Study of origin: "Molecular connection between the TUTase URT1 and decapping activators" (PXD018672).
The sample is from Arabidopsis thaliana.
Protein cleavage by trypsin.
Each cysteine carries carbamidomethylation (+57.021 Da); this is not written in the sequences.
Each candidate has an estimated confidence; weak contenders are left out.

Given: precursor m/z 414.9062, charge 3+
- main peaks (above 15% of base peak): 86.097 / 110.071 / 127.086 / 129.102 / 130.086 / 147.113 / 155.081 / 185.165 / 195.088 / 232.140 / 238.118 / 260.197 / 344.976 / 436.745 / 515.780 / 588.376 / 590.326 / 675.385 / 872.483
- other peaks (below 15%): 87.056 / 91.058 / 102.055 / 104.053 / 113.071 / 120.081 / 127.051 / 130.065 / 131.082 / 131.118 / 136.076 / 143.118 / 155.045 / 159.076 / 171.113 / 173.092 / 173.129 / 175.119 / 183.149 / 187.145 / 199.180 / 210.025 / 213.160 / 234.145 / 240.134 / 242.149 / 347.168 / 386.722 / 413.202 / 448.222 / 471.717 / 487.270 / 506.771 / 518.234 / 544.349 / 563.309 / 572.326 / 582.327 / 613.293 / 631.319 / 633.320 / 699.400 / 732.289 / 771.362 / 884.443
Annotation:
147.113: y1
260.197: y2
872.483: y7
436.745: y7++
487.270: y8++
515.780: y9++
572.326: y10++
213.160: b2
129.102: y1-H2O
130.086: y1-NH3
506.771: y9-H2O++
185.165: a2
613.293: internal PTREE
86.097: imm L/I
102.055: imm E
Top candidate: VLGTPTREEIK - confident, 99%
Chemical formula: C54H95N15O18; Monoisotopic mass: 1241.6980 Da; Error: -0.9 ppm; Matched intensity: 43%